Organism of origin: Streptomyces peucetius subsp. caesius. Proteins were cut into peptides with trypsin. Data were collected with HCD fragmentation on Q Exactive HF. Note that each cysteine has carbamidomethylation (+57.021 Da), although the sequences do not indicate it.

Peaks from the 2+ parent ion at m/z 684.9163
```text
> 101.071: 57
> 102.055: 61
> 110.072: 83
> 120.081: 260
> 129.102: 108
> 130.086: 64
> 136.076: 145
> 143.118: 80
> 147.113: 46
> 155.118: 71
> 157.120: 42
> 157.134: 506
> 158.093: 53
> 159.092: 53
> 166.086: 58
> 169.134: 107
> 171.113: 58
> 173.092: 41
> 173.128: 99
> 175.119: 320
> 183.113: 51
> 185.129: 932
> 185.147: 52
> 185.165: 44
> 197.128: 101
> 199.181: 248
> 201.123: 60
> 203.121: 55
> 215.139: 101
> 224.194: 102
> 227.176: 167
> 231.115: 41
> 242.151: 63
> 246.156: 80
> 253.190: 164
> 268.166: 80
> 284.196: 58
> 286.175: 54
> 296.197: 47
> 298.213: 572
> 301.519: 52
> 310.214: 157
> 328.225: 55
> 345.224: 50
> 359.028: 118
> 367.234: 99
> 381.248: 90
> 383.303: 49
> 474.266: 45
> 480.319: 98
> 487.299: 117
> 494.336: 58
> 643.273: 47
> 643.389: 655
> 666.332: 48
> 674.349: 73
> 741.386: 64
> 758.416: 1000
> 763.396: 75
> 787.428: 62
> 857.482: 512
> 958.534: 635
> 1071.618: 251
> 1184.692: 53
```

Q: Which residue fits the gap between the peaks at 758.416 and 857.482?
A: Here the gap is 99.066, a match for valine (V) with its residue mass of 99.068.

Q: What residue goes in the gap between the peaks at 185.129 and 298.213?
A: The gap comes to 113.084. The residue that fits is leucine or isoleucine (L/I), residue mass 113.084.

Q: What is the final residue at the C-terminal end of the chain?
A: Arginine, written R.

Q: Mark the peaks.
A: 143.118 (internal VA-CO) | 157.134 (a_2) | 158.093 (y_1-NH3) | 171.113 (internal VA) | 173.128 (internal TV-CO) | 175.119 (y_1) | 183.113 (internal TV-H2O) | 185.129 (b_2) | 197.128 (internal LT-H2O) | 199.181 (internal LL-CO) | 201.123 (internal TV) | 215.139 (internal LT) | 227.176 (internal LL) | 242.151 (internal VAA) | 298.213 (b_3) | 310.214 (internal LLT-H2O) | 328.225 (internal LLT) | 345.224 (y_3) | 487.299 (y_5) | 494.336 (b_5-H2O) | 643.389 (y_7) | 741.386 (y_8-NH3) | 758.416 (y_8) | 857.482 (y_9) | 958.534 (y_10) | 1071.618 (y_11) | 1184.692 (y_12)

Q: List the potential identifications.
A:
1. ALLLTVN[+0.9840]GVAAGLR (very strong)

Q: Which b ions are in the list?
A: b2 and b3.

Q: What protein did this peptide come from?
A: Phosphoenolpyruvate carboxylase (ppc, A0ABY6I6E5), residues 893 to 906.

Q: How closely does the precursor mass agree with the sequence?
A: Calculated m/z: 684.9141; error: +3.2 ppm.

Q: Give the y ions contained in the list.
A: y1, y3, y5, y7, y8, y9, y10, y11 and y12.